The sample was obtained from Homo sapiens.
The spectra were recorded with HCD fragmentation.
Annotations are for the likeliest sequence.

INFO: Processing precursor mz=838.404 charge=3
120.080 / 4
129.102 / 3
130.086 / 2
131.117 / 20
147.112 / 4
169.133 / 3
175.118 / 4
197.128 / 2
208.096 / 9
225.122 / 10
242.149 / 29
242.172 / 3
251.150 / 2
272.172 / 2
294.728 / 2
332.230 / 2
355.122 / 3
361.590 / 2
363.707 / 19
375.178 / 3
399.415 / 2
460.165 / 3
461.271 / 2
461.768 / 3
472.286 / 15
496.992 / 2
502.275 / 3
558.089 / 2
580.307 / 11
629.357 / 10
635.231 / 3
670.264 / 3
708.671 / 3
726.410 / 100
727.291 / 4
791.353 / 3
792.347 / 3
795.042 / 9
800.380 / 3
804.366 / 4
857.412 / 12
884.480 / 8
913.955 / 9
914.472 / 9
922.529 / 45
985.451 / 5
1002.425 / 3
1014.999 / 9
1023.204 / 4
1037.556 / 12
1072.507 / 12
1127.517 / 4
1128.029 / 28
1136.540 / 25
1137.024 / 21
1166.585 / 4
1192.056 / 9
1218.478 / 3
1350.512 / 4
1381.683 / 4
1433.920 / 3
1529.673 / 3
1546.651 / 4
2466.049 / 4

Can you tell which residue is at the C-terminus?
Lysine, symbol K.

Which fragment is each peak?
imm F at 120.080, y1-H2O at 129.102, y1-NH3 at 130.086, y1 at 147.112, int(PV-CO) at 169.133, int(PV) at 197.128, b2-NH3 at 225.122, b2 at 242.149, y3 at 332.230, y7²⁺ at 363.707, int(SQED) at 460.165, y4 at 461.271, y9²⁺ at 461.768, int(PPAEGK) at 580.307, y6 at 629.357, b6-NH3 at 670.264, y7 at 726.410, b7 at 800.380, b8 at 857.412, y17²⁺ at 913.955, y9 at 922.529, b9 at 985.451, y19²⁺ at 1014.999, y10 at 1037.556, y20²⁺ at 1072.507, y21-H2O²⁺ at 1127.517, y21-NH3²⁺ at 1128.029, y21²⁺ at 1136.540, y11 at 1166.585, y22-NH3²⁺ at 1192.056, y13 at 1381.683

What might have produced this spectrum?
LQQDSDLGQFSQEDPVPPAEGKK
How sure: almost certain, 99%